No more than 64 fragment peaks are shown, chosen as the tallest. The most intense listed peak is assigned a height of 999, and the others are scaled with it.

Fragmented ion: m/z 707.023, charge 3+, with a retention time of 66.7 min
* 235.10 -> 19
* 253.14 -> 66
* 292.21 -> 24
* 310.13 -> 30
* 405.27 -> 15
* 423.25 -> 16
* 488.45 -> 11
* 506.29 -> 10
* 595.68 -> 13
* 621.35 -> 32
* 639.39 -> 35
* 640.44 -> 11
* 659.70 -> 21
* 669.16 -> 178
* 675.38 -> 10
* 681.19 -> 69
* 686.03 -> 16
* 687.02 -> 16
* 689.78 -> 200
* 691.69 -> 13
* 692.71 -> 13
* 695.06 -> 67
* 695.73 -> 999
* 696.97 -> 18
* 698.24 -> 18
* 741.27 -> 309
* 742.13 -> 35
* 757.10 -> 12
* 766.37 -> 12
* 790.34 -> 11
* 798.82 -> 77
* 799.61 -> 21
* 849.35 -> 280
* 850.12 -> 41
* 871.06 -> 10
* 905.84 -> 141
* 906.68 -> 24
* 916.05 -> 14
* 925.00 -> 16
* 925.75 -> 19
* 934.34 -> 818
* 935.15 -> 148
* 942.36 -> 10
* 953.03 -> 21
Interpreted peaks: 659.70 = y11++ | 741.27 = y12++ +Y | 798.82 = y13++ +D | 849.35 = y14++ +T | 905.84 = y15++ +L | 934.34 = y16++ +G | 669.16 = y17+++ +H | 253.14 = b2+ +DH | 310.13 = b3+ +G | 639.39 = b6+ +LTD | 292.21 = b3-H2O+ | 621.35 = b6-H2O+ | 640.44 = b6+ M+1
Best candidate: DHGLTDYQTIRETFGLPR (0.90)
Chemical formula: C93H143N27O30
Share of listed intensity explained: 51%
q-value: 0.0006
Residues whose order the peaks leave open: Q8-R18

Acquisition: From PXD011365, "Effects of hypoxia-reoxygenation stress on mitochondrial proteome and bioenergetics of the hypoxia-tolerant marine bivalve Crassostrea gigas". The specimen is from Magallana gigas. Conditions of this sample: material: gill mitochondria. The protease used was trypsin. MS/MS fragmentation: CID. Expect fragment mass errors of up to 0.5 m/z.